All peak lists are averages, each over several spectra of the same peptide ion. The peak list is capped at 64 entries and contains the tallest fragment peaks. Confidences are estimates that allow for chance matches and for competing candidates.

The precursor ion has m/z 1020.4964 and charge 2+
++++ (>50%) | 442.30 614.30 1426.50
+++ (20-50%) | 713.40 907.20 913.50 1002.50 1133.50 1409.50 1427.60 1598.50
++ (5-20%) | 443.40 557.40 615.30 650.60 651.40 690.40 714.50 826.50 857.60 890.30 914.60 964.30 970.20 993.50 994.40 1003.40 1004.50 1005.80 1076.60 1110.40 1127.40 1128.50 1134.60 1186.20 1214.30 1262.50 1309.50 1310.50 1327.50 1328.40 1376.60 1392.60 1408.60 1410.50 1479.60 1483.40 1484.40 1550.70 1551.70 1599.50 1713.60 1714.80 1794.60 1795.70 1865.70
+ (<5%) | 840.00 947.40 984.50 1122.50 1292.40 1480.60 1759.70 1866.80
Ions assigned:
442.30	y4
557.40	y5 +D
614.30	y6 +G
713.40	y7 +V
826.50	y8 +L
913.50	y9 +S
1076.60	y10 +Y
1133.50	y11 +G
1262.50	y12 +E
1376.60	y13 +N
1479.60	y14 +C
1550.70	y15 +A
1713.60	y16 +Y
857.60	y16^2+
907.20	b8
964.30	b9 +G
1127.40	b10 +Y
1214.30	b11 +S
1327.50	b12 +L
1426.50	b13 +V
1483.40	b14 +G
1598.50	b15 +D
1794.60	b17 +PV
1865.70	b18 +A
890.30	b8-NH3
947.40	b9-NH3
1110.40	b10-NH3
1309.50	b12-H2O
1408.60	b13-H2O
1409.50	b13-NH3
443.40	y4 isotope
615.30	y6 isotope
714.50	y7 isotope
914.60	y9 isotope
1128.50	b10 isotope
1134.60	y11 isotope
1328.40	b12 isotope
1410.50	b13-NH3 isotope
1427.60	b13 isotope
1480.60	y14 isotope
1484.40	b14 isotope
1551.70	y15 isotope
1599.50	b15 isotope
1795.70	b17 isotope
1866.80	b18 isotope
Ranked matches:
1) NIVYACNEGYSLVGDPVAR (0.99)
Mods: none
Elemental formula: C89H138N24O29S
Calculated mass: 2038.9782 Da
Share of listed intensity explained: 84%
Bonds covered: 15 of 18

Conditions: Taxon: Rattus norvegicus. Spectra were acquired by CID fragmentation. Fragment masses are of low resolution, good to about 0.5 m/z.